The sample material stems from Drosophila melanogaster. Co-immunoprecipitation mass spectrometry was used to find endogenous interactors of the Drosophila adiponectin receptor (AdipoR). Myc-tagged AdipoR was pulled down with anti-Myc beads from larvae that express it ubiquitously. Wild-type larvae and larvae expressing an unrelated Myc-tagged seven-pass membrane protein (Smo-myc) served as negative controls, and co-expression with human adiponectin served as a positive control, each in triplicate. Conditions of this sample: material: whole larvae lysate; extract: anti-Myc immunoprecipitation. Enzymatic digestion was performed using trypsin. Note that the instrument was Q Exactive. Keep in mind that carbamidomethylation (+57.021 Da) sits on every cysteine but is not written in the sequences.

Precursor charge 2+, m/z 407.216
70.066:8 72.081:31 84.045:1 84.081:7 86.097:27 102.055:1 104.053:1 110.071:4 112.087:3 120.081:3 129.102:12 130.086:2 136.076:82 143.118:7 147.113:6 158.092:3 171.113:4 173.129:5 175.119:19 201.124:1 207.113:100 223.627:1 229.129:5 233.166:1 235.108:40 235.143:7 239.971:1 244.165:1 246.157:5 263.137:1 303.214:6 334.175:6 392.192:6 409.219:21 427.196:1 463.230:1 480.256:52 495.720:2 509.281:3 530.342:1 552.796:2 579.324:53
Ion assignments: {"175.119": "y1 +R", "246.157": "y2 +A", "409.219": "y3 +Y", "480.256": "y4 +A", "579.324": "y5 +V", "235.108": "b2 +AY", "334.175": "b3 +V", "158.092": "y1-NH3", "229.129": "y2-NH3", "392.192": "y3-NH3", "463.230": "y4-NH3", "207.113": "a2", "143.118": "int(VA-CO)", "171.113": "int(VA)", "235.143": "int(YV-CO)", "263.137": "int(YV)", "72.081": "imm. V", "112.087": "imm. R-NH3", "136.076": "imm. Y"}
Top candidate: AYVAYAR, probability 0.99
Modified residues: none; Calculated mass: 812.4181 Da; Intensity explained: 82%; Protein match: LP03183p (CG32633-RA, D9PTS0); Precursor neutral mass: 812.417 Da